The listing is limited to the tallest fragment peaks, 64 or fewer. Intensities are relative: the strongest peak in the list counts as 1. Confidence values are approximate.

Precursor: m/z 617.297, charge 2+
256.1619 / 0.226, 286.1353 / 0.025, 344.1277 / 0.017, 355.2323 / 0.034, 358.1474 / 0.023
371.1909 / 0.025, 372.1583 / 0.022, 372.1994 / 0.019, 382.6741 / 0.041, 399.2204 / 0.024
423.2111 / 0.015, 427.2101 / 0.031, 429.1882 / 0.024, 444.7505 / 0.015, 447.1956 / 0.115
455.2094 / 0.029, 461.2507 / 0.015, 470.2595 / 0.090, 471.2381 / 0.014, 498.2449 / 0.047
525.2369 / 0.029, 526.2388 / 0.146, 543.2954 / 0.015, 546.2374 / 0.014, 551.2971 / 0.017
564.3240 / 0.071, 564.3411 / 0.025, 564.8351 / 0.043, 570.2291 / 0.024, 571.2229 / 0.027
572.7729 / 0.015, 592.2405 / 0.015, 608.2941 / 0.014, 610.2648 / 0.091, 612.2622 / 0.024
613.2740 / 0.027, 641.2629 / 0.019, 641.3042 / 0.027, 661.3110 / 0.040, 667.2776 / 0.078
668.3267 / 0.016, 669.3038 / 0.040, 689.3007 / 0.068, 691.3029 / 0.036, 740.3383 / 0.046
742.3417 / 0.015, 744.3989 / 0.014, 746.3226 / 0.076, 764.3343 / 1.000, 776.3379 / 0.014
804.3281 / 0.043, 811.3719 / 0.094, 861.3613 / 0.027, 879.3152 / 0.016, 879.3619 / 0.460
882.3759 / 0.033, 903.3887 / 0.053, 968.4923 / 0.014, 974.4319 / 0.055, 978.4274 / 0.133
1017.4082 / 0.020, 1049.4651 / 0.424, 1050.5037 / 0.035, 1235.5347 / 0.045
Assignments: 447.20 -> y4, 610.26 -> y5, 667.28 -> y6, 764.33 -> y7, 382.67 -> y7^2, 879.36 -> y8, 978.43 -> y9, 1049.47 -> y10, 525.24 -> y10^2, 256.16 -> b3, 355.23 -> b4, 470.26 -> b5, 498.24 -> b10^2, 429.19 -> y4-H2O, 861.36 -> y8-H2O, 572.77 -> y11-H2O^2, 608.29 -> prec-H2O^2, 358.15 -> GYH internal, 399.22 -> IAVD internal, 526.24 -> PGYHA internal, 689.30 -> PGYHAY internal
Best candidate: AIAVDPGYHAYG
Match confidence: 99%
PTMs: none; Elemental formula: C57H80N14O17; Monoisotopic mass: 1232.5826 Da; Explained intensity: 71%; Bonds covered: 8 of 11; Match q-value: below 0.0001; Source protein: peptidoglycan lytic exotransglycosylase (CCNA_03856, A0A0H3CDC9); Location: 316-327

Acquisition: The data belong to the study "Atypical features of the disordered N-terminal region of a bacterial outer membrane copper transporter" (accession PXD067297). The sample comes from Caulobacter vibrioides NA1000. The sample: strain: NA1000; medium: PYE. Peptides were generated by digestion with trypsin. The spectra were recorded on timsTOF Pro.